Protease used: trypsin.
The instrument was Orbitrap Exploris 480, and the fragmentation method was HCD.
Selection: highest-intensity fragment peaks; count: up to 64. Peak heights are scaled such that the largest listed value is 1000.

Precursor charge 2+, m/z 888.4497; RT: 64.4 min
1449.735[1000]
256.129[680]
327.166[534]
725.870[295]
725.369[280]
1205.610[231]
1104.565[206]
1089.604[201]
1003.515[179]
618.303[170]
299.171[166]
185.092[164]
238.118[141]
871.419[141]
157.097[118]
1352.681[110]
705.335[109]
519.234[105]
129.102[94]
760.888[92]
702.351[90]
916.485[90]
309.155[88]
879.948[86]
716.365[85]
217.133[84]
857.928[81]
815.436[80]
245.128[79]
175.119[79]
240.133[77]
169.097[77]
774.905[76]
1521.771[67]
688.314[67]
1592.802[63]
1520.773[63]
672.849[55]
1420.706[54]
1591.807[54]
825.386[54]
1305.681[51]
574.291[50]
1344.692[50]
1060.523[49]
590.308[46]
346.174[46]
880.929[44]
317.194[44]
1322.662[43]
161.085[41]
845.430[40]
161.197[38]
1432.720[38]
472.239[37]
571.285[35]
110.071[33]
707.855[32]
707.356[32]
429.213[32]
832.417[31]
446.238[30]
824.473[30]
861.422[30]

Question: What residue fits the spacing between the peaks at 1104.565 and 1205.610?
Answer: The peaks are 101.045 apart, matching threonine (T) with residue mass 101.048.

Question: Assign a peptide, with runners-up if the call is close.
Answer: SPAAPFTTSTLQQEAAR
Confidence in the match: 99%

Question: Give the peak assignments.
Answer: 1449.735 [y13], 256.129 [b3], 327.166 [b4], 725.870 [y13²⁺+i], 725.369 [y13²⁺], 1205.610 [y11], 1104.565 [y10], 1003.515 [y9], 299.171 [a4], 185.092 [b2], 238.118 [b3-H2O], 157.097 [a2], 1352.681 [y12], 760.888 [y14²⁺], 702.351 [y6], 916.485 [y8], 309.155 [b4-H2O], 716.365 [y13-H2O²⁺], 217.133 [internal PF-CO], 815.436 [y7], 245.128 [internal PF], 175.119 [y1], 240.133 [internal PAA], 169.097 [internal PA], 1521.771 [y14+i], 1592.802 [y15+i], 1520.773 [y14], 1591.807 [y15], 574.291 [y5], 346.174 [internal PFT], 317.194 [y3], 571.285 [b6], 429.213 [y4-NH3], 446.238 [y4]

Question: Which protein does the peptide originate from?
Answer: DNA topoisomerase 1 (topA, A0A139L1X4, Bacteroides intestinalis), residues 258 to 274.

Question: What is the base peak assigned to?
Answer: m/z 1449.735 is labelled y13, which refers to the last 13 residues (PFTTSTLQQEAAR), charge 1+.

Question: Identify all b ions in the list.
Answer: b2, b3, b4 and b6.

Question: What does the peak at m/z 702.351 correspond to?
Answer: m/z 702.351 is labelled y6, which refers to the last 6 residues (QQEAAR), charge 1+.